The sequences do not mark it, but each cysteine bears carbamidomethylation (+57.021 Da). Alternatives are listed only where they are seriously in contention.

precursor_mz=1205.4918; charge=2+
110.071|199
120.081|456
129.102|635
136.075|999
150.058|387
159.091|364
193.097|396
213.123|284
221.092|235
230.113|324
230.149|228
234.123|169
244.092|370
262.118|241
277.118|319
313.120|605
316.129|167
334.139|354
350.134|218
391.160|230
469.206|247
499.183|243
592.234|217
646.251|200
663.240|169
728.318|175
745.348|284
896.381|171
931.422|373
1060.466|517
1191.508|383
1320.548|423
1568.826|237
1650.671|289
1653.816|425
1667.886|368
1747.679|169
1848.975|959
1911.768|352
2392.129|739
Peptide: TKDQNGTWEMESNENFEGYM
Assignment confidence: fairly high, 90%
Modifications: none | Calculated monoisotopic mass: 2408.9525 Da | Explained intensity: 67% | Bond coverage: 11 of 19 | Species: Mus musculus
Matched peaks: 120.08 is immonium F, 136.08 is immonium Y, 150.06 is y(1)+, 159.09 is immonium W, 193.10 is GY-CO internal, 213.12 is b(2)-NH3+, 221.09 is GY internal, 230.15 is b(2)+, 234.12 is NF-CO internal, 244.09 is DQ internal, 262.12 is NF internal, 277.12 is FE internal, 313.12 is y(2)+, 316.13 is WE internal, 334.14 is FEG internal, 350.13 is EGY internal, 391.16 is ENF internal, 499.18 is y(4)+, 646.25 is y(5)+, 728.32 is b(7)-NH3+, 745.35 is b(7)+, 931.42 is b(8)+, 1060.47 is b(9)+, 1191.51 is b(10)+, 1320.55 is b(11)+, 1650.67 is b(14)+, 1747.68 is b(15)-NH3+, 1911.77 is b(16)+

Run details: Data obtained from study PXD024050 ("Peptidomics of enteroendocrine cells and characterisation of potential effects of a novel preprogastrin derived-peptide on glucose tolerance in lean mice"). The sample comes from Mus musculus. Undigested sample; no protease applied. The spectra were recorded on Q Exactive.